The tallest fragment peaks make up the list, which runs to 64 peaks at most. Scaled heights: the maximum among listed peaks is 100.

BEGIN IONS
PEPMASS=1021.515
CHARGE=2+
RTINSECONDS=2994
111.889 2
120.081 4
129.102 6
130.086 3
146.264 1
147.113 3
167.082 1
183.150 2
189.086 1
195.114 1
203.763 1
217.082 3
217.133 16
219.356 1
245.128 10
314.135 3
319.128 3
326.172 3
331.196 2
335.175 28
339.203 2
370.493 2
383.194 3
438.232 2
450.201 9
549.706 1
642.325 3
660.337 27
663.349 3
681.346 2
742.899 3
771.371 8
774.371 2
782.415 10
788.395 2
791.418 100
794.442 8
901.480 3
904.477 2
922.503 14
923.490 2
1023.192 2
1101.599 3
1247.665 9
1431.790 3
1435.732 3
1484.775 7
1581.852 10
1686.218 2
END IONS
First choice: SEPFPPGTQSLIQPIDGMK
Est. probability: 0.99
Chemical formula: C91H144N22O29S
Backbone bonds with an ion: 11 of 18
Order not shown by the fragments: S1-E2, P6-Q9, S10-L11, P14-I15, G17-M18
Labelled peaks: 147.113 -> y(1), 335.175 -> y(3), 450.201 -> y(4), 660.337 -> y(6), 788.395 -> y(7), 901.480 -> y(8), 1101.599 -> y(10), 1484.775 -> y(14), 742.899 -> y(14)(2+), 791.418 -> y(15)(2+), 217.082 -> b(2), 314.135 -> b(3), 129.102 -> y(1)-H2O, 130.086 -> y(1)-NH3, 642.325 -> y(6)-H2O, 771.371 -> y(7)-NH3, 782.415 -> y(15)-H2O(2+), 904.477 -> y(17)-H2O(2+), 189.086 -> a(2), 195.114 -> internal-PP, 217.133 -> internal-PF-CO, 245.128 -> internal-PF, 326.172 -> internal-PID, 339.203 -> internal-IQP, 383.194 -> internal-PIDG, 120.081 -> imm F

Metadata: Organism: Homo sapiens. Peptides were fragmented with HCD.